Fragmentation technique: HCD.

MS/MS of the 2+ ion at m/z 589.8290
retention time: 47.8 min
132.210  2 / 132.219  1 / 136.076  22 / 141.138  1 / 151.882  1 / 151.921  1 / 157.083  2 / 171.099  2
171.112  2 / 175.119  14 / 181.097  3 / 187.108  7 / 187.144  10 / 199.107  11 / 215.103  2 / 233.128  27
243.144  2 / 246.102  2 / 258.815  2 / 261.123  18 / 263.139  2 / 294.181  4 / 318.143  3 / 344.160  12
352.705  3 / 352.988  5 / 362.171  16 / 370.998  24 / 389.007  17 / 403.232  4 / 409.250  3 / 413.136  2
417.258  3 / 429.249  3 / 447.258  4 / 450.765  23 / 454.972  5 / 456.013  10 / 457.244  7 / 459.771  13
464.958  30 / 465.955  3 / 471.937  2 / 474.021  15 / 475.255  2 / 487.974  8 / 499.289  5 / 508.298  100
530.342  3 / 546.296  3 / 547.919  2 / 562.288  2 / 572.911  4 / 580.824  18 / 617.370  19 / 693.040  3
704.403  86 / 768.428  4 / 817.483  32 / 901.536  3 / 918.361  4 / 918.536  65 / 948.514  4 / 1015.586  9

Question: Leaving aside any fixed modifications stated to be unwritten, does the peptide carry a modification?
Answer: No.

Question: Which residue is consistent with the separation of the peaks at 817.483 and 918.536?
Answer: Gap 101.053: threonine (T), residue mass 101.048.

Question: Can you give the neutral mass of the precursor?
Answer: 1177.643 Da, the result of (m/z minus 1.00728) times 2.

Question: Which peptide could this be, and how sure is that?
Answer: YPTISSINKR (0.99)

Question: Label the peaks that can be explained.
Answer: 136.076 is immonium Y; 171.112 is internal PT-CO; 175.119 is y1; 181.097 is internal PT-H2O; 199.107 is internal PT; 233.128 is a2; 243.144 is internal NK; 261.123 is b2; 344.160 is b3-H2O; 352.705 is y6++; 362.171 is b3; 409.250 is y7++; 417.258 is y3; 447.258 is a4; 450.765 is y8-H2O++; 457.244 is b4-H2O; 459.771 is y8++; 475.255 is b4; 499.289 is y9-H2O++; 508.298 is y9++; 530.342 is y4; 562.288 is b5; 580.824 is precursor-H2O++; 617.370 is y5; 704.403 is y6; 817.483 is y7; 918.536 is y8; 1015.586 is y9